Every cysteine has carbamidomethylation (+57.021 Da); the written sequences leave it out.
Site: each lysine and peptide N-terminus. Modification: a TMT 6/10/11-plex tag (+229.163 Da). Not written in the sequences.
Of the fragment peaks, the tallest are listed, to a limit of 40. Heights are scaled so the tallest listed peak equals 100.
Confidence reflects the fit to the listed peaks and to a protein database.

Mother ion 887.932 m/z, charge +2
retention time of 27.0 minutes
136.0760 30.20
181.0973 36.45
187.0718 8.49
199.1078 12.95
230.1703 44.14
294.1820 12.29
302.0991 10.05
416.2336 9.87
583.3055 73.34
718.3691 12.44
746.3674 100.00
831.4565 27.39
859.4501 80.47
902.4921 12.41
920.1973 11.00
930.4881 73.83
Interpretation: HSEYIAPTIVDGED - very likely, 90%
PTMs: only the fixed ones
Elemental formula: C75[13C]4H120N17[15N]O28
Calculated monoisotopic mass: 1773.8624 Da
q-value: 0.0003
Protein's organism: Danio rerio
Identified fragments:
136.0760 30.20 Imm-Y
181.0973 36.45 internal PT-H2O
187.0718 8.49 internal GE
199.1078 12.95 internal PT
230.1703 44.14 tag ion
294.1820 12.29 none
302.0991 10.05 y3-H2O
416.2336 9.87 none
583.3055 73.34 b3
718.3691 12.44 a4
746.3674 100.00 b4
831.4565 27.39 a5
859.4501 80.47 b5
902.4921 12.41 a6
920.1973 11.00 none
930.4881 73.83 b6

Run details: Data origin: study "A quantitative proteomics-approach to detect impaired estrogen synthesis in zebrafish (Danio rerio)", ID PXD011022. This sample is of Danio rerio origin. Protein cleavage by trypsin. Instrument for these spectra: Q Exactive.